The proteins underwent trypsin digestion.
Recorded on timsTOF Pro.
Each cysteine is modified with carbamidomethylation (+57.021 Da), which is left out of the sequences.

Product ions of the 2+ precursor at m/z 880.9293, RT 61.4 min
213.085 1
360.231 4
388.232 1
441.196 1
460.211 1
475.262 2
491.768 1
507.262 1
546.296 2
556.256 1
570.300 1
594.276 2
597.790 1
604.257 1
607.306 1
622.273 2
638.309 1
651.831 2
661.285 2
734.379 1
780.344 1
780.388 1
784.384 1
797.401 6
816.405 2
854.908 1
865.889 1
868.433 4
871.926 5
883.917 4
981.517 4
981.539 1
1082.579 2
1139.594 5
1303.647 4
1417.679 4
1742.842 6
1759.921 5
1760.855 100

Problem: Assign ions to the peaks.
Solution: 360.231 -> y3 +GKR; 475.262 -> y4 +D; 546.296 -> y5 +A; 797.401 -> y7 +HN; 868.433 -> y8 +A; 981.517 -> y9 +I; 1082.579 -> y10 +T; 1139.594 -> y11 +G; 570.300 -> y11(2+); 651.831 -> y12(2+) +Y; 1417.679 -> y13 +D; 816.405 -> y15(2+) +TI; 622.273 -> b5; 780.344 -> b7 +GT; 780.388 -> y7-NH3; 213.085 -> b2-H2O; 441.196 -> b4-H2O; 604.257 -> b5-H2O; 661.285 -> b6-H2O; 594.276 -> a5; 871.926 -> prec-H2O(2+); 1760.855 -> prec

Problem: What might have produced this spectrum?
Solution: ETIDYGTIAHNADGKR (99%)

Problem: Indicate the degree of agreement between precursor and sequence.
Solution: -2.8 ppm, based on a calculated m/z of 880.9317.